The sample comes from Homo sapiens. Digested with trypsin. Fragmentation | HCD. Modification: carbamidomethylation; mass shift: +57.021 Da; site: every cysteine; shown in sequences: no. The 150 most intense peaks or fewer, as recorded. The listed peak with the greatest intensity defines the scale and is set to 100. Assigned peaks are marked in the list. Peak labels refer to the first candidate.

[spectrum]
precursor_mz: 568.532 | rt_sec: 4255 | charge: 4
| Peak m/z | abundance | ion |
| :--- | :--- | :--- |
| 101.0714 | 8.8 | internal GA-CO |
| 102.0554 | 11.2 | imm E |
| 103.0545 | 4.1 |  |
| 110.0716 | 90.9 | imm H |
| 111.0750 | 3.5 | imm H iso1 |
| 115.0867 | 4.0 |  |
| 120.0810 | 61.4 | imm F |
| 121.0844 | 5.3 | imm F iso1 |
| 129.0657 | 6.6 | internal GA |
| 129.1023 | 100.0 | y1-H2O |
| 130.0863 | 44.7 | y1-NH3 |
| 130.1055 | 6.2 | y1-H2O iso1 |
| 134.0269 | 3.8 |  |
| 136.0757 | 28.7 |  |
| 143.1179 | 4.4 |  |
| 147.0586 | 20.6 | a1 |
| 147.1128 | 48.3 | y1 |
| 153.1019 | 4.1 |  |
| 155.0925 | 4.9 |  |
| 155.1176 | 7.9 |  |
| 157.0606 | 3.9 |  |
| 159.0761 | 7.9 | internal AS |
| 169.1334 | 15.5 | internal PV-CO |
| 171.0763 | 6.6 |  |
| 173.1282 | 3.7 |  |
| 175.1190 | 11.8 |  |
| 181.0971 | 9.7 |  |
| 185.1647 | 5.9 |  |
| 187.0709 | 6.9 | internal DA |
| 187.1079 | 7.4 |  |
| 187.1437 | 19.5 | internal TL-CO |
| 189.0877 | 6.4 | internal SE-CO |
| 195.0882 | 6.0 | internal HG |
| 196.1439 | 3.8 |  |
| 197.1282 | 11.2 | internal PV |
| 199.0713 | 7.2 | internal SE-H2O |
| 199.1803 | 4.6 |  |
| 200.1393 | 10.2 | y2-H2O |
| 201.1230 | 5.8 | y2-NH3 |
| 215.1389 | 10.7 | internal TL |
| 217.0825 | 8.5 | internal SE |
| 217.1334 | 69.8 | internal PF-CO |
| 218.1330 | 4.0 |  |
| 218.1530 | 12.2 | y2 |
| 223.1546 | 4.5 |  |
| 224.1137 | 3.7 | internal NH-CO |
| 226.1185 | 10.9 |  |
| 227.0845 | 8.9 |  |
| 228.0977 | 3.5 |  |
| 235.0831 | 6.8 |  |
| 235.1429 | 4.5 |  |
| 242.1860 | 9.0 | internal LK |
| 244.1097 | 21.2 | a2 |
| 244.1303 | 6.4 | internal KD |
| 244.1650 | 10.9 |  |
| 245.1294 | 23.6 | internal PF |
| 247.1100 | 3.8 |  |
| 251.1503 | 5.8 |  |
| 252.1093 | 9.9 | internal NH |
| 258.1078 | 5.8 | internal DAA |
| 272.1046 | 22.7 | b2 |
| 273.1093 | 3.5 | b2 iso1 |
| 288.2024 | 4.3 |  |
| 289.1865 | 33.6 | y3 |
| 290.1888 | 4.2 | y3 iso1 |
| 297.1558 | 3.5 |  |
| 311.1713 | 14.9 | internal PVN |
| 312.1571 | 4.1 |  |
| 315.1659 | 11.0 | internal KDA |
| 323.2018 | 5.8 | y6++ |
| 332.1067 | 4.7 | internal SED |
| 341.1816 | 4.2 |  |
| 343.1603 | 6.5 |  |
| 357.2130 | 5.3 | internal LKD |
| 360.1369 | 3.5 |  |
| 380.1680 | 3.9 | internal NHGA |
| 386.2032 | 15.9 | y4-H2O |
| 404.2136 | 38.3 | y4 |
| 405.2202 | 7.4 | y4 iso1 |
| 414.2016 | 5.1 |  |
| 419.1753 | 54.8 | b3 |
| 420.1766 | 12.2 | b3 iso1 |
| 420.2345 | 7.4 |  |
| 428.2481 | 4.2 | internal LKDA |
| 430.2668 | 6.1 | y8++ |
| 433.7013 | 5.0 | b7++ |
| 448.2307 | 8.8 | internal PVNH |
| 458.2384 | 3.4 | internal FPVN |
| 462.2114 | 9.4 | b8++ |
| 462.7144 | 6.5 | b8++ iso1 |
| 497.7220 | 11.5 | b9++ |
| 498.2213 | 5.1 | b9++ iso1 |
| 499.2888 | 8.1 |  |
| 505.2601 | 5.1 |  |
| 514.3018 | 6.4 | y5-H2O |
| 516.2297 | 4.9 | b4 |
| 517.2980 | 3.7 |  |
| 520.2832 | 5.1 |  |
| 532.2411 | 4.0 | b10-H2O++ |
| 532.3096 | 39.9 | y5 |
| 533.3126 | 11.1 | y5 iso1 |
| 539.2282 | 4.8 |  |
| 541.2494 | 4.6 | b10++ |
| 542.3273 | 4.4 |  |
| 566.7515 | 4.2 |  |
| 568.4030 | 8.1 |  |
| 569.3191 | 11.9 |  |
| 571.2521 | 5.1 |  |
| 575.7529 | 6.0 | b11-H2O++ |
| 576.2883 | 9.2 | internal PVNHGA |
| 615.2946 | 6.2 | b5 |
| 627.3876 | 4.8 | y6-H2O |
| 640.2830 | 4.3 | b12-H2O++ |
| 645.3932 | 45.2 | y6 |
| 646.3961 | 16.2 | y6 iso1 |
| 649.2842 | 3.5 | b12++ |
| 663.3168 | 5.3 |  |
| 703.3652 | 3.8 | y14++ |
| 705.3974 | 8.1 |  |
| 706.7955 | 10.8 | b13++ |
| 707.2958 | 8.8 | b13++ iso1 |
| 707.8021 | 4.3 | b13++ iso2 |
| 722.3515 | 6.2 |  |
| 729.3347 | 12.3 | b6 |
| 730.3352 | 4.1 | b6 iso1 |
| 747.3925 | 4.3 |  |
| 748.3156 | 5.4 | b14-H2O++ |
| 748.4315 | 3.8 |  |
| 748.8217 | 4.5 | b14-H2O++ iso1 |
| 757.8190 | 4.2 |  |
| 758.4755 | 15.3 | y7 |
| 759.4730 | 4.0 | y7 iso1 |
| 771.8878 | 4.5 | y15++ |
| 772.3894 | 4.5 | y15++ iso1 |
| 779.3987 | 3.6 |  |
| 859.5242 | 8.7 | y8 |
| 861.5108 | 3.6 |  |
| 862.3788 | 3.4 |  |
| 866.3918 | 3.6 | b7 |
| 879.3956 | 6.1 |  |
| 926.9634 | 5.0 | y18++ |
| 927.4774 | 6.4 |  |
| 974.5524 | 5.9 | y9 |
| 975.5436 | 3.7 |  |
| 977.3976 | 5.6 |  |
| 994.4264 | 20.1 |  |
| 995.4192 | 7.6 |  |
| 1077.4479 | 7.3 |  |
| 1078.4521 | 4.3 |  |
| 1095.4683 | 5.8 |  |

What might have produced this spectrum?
{"[+43.0058]-MPFPVNHGASSEDTLLKDAAK": 0.99}